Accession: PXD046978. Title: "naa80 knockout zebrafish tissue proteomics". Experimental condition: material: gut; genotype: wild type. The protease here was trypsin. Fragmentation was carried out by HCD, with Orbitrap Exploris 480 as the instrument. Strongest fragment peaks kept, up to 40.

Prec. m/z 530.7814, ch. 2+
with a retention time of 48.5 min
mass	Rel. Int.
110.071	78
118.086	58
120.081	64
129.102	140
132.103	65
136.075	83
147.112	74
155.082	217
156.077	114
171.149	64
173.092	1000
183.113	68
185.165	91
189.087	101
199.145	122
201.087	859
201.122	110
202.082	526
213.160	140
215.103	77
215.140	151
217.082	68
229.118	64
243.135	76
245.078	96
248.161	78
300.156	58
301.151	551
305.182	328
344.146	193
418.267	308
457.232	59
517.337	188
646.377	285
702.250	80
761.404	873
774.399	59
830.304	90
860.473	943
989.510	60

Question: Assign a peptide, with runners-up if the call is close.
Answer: AEVDEVLGTK - confident, 99%

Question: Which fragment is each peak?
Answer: 173.092 [a2], 860.473 [y8], 761.404 [y7], 201.087 [b2], 305.182 [y3], 418.267 [y4], 646.377 [y6], 344.146 [internal EVD], 517.337 [y5], 213.160 [internal VL], 129.102 [y1-H2O], 201.122 [internal EV-CO], 245.078 [internal DE], 185.165 [internal VL-CO], 248.161 [y2], 215.103 [internal VD], 147.112 [y1], 217.082 [internal DE-CO], 229.118 [internal EV], 989.510 [y9], 457.232 [internal DEVL], 300.156 [b3]

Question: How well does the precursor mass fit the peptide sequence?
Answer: Computed m/z 530.7797, giving +3.2 ppm error.

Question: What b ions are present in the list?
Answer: b2 and b3.

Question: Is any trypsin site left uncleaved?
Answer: Missed cleavages: none.